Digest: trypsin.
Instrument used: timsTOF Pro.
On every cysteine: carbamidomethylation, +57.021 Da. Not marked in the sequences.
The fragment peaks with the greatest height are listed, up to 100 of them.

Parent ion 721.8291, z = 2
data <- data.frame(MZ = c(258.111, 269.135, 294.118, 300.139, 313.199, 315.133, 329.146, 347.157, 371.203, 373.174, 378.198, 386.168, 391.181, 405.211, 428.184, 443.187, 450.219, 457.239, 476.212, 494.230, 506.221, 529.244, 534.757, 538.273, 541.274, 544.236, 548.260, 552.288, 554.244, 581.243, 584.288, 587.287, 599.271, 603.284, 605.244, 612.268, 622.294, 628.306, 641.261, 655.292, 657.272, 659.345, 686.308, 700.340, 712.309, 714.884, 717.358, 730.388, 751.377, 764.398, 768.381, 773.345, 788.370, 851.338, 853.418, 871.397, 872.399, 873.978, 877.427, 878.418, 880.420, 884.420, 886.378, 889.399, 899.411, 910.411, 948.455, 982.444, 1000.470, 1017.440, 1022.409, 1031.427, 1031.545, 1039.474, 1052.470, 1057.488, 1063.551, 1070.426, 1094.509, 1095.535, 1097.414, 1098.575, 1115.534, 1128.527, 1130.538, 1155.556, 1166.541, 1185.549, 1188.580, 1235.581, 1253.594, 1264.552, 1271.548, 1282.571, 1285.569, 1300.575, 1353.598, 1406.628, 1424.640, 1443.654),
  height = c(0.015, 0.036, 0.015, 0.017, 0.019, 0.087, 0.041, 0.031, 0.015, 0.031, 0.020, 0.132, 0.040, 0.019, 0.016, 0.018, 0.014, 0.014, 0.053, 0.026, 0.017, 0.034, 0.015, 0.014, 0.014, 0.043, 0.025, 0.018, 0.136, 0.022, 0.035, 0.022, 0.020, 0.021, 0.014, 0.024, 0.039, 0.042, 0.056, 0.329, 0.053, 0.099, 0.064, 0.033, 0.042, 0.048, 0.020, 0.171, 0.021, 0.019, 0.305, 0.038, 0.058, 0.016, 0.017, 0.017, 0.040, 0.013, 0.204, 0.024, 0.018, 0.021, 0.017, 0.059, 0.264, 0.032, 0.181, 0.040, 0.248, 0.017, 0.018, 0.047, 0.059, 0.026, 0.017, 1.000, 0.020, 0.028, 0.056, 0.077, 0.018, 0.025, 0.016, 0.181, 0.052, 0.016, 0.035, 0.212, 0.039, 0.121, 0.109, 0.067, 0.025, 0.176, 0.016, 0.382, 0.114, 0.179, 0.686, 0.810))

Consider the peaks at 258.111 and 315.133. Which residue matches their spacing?
The peaks are 57.022 apart, matching glycine (G) with residue mass 57.021.

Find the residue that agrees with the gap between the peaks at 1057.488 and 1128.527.
The difference is 71.039, which corresponds to alanine (A), residue mass 71.037.

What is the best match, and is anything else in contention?
1. AADGAGTMLTYEDK (0.99)

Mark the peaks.
m/z 391.181: y3
m/z 554.244: y4
m/z 655.292: y5
m/z 768.381: y6
m/z 899.411: y7
m/z 450.219: y7^2+
m/z 1000.470: y8
m/z 1057.488: y9
m/z 529.244: y9^2+
m/z 1128.527: y10
m/z 1185.549: y11
m/z 1300.575: y12
m/z 686.308: y13^2+
m/z 258.111: b3
m/z 315.133: b4
m/z 386.168: b5
m/z 443.187: b6
m/z 544.236: b7
m/z 788.370: b9
m/z 889.399: b10
m/z 1052.470: b11
m/z 373.174: y3-H2O
m/z 982.444: y8-H2O
m/z 1039.474: y9-H2O
m/z 1282.571: y12-H2O
m/z 1353.598: y13-H2O
m/z 657.272: b8-H2O
m/z 871.397: b10-H2O

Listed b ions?
b3, b4, b5, b6, b7, b9, b10 and b11.

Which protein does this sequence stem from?
Uncharacterized protein (AM587_10004340, A0A0W8CW84), residues 2894 to 2907; the same sequence is also encoded elsewhere (other genes: 4).